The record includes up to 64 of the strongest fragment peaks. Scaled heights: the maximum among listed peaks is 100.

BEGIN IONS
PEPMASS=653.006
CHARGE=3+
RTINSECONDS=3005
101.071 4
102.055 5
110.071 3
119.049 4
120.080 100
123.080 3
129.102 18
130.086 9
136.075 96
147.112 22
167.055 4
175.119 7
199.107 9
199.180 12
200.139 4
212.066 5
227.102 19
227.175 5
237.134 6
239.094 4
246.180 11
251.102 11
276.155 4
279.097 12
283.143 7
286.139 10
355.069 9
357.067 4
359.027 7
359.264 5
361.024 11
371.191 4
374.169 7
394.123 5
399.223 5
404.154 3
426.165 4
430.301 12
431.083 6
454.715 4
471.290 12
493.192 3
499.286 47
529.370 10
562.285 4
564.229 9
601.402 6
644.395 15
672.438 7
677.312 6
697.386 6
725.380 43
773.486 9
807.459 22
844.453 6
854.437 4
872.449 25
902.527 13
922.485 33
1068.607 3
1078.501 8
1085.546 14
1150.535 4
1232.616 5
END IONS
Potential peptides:
  KAEGIPEFYDYDVALVK (prob. 99%)
Chemical formula: C92H137N19O28 | Calculated mass: 1955.9880 Da | Bonds covered: 12 of 16 | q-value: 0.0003 | Neutral mass: 1955.996 Da
Peak annotations: 102.055 = immonium E | 120.080 = immonium F | 129.102 = y1-H2O+ | 130.086 = y1-NH3+ | 136.075 = immonium Y | 147.112 = y1+ | 199.107 = internal PE-CO | 200.139 = b2+ | 227.102 = internal PE | 246.180 = y2+ | 251.102 = internal YD-CO | 279.097 = internal YD | 286.139 = internal DVA | 359.264 = y3+ | 371.191 = internal AEGI | 374.169 = internal PEF | 394.123 = internal DYD | 399.223 = internal DVAL | 426.165 = internal FYD | 430.301 = y4+ | 471.290 = a5+ | 493.192 = internal DYDV | 499.286 = b5+ | 529.370 = y5+ | 644.395 = y6+ | 697.386 = a7+ | 725.380 = b7+ | 807.459 = y7+ | 844.453 = a8+ | 854.437 = b8-H2O+ | 872.449 = b8+ | 922.485 = y8+ | 1085.546 = y9+ | 1150.535 = b10+ | 1232.616 = y10+

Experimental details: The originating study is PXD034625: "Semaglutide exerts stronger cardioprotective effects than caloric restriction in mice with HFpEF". Species: Mus musculus. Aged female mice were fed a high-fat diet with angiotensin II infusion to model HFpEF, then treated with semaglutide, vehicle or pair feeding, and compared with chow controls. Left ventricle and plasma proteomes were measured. Sample conditions: material: blood plasma. Digest: trypsin. MS2 fragmentation method: HCD.